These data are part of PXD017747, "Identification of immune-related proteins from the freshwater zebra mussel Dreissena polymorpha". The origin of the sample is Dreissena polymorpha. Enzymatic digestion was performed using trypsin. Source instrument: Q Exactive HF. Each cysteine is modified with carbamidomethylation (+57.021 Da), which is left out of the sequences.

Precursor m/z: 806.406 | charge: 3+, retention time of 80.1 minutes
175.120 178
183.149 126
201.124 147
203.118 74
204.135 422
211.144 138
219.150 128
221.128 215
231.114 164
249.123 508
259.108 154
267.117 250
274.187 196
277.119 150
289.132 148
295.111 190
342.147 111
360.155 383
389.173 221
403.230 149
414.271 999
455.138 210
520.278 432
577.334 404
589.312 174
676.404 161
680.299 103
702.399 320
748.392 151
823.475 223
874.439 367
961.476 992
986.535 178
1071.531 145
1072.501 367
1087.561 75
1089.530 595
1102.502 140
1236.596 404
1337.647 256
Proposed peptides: {"M[+15.9949]FCKPPPIDLDTYFVYPIGK": "confident, 99%"}
Molecular formula: C115H169N23O30S2
Calculated monoisotopic mass: 2416.1847 Da
Matched intensity: 38%
Protein match: Metalloendopeptidase (DPMN_149958, A0A9D4FCS7)
Position in protein: 1087-1106
Measured neutral mass: 2416.196 Da
Fragment matches:
m/z 204.135: y2
m/z 231.114: b2-CH4SO
m/z 267.117: a2
m/z 295.111: b2
m/z 389.173: b6++
m/z 414.271: y4
m/z 455.138: b3
m/z 520.278: int PPPID
m/z 577.334: y5
m/z 676.404: y6
m/z 680.299: b5
m/z 823.475: y7
m/z 986.535: y8
m/z 1102.502: b9
Another precursor seems to contribute: EFTFQSGDLWEVR, charge 2, m/z 807.38; its peaks: y1 175.120, y2 274.187, b2 277.119, y3 403.230, y4 589.312, y7 874.439, y8 961.476, y9 1089.530, y10 1236.596, y11 1337.647